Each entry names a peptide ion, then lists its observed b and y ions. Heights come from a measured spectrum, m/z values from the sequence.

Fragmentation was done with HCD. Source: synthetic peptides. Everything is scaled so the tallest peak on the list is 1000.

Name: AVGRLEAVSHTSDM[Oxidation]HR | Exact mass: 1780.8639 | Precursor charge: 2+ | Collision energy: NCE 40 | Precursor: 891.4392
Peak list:
171.113[179] b(2)
175.119[1000] y(1)
312.178[389] y(2)
384.235[326] b(4)
459.213[189] y(3)
497.319[42] b(5)
510.783[42] b(10) 2+
561.307[63] b(11) 2+
626.362[358] b(6)
662.336[126] b(13) 2+
697.399[105] b(7)
796.468[158] b(8)
883.500[189] b(9)
986.411[42] y(8)
1020.559[95] b(10)
1323.665[779] b(13)

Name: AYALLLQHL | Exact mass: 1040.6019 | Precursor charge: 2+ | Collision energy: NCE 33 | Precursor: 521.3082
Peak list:
132.102[40] y(1)
235.108[1000] b(2)
269.161[910] y(2)
306.145[650] b(3)
312.197[20] y(5) 2+
397.219[230] y(3)
419.229[120] b(4)
510.303[380] y(4)
532.313[30] b(5)
623.388[530] y(5)
736.472[360] y(6)
807.509[540] y(7)
970.572[20] y(8)

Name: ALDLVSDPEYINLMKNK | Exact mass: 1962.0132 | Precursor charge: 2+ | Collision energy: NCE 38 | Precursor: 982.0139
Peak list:
185.128[220] b(2)
261.156[110] y(2)
300.155[1000] b(3)
389.251[70] y(3)
413.239[140] b(4)
512.308[30] b(5)
520.291[90] y(4)
625.334[20] y(10) 2+
633.375[50] y(5)
747.418[110] y(6)
860.502[50] y(7)
1023.566[50] y(8)
1103.526[30] b(10)
1249.661[170] y(10)
1451.720[50] y(12)

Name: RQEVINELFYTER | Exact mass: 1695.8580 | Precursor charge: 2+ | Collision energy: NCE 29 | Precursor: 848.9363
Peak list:
175.119[1000] y(1)
285.167[90] b(2)
304.162[90] y(2)
405.209[70] y(3)
414.210[290] b(3)
435.227[130] b(7) 2+
491.769[120] b(8) 2+
513.278[140] b(4)
565.304[20] b(9) 2+
568.273[80] y(4)
626.362[140] b(5)
697.359[30] b(11) 2+
715.341[120] y(5)
740.405[130] b(6)
761.880[60] b(12) 2+
828.425[490] y(6)
869.448[630] b(7)
957.468[100] y(7)
982.532[480] b(8)
1071.510[220] y(8)
1129.600[520] b(9)
1184.595[220] y(9)
1283.663[380] y(10)
1292.663[270] b(10)
1393.711[90] b(11)
1412.706[240] y(11)
1522.754[480] b(12)
1540.764[550] y(12)